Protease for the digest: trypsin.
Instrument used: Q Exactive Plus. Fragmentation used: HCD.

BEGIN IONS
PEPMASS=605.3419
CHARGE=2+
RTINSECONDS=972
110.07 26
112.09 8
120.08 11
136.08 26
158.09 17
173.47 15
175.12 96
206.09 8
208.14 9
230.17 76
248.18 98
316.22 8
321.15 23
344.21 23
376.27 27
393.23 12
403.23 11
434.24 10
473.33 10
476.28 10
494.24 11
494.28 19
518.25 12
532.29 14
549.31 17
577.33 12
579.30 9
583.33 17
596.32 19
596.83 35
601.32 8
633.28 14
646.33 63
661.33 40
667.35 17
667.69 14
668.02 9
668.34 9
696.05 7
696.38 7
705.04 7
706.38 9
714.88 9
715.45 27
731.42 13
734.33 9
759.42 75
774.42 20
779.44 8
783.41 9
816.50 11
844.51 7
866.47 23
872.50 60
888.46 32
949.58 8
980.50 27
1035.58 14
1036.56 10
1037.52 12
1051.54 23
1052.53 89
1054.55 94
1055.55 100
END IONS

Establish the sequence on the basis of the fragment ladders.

Precursor record: m/z 605.3419 | charge 2+ | neutral mass 1208.669 Da.

Beginning at water plus a proton (19.018), read the y ions from the C-terminus:
y1 175.12: +156.10 = R
y ion 779.44: +604.32 = residues left unassigned
y ion 866.47: +87.03 = S
The gap from the last y ion to the whole peptide (MH+) is 343.21, which corresponds to N with the terminal +229.16

b series, N-terminal residue first, counted from a proton (1.007):
b1 344.21: +343.20 = N with the terminal +229.16
b3 532.29: +188.08 = possibly G + M, or S + T (order not shown)
b4 646.33: +114.04 = N
b5 759.42: +113.09 = L/I
b6 872.50: +113.08 = L/I
b7 1035.58: +163.08 = Y
From the last b ion to the whole peptide (MH+, less water): 156.09 = R

Joining the ladders at b 532.29 and y 779.44: 101.05 = T

The peptide that matches is [+229.1629]-NSTNLLYR, with a calculated mass of 1208.672 Da. The ladders do not distinguish L from I.

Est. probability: 99%
Peak annotations:
175.12,y1
779.44,y6
866.47,y7
344.21,b1
532.29,b3
646.33,b4
759.42,b5
872.50,b6
1035.58,b7
158.09,y1-NH3
321.15,y2-NH3
434.24,y3-NH3
316.22,a1
731.42,a5
844.51,a6
596.83,prec-NH3²⁺
112.09,immonium R-NH3
136.08,immonium Y
230.17,intact tag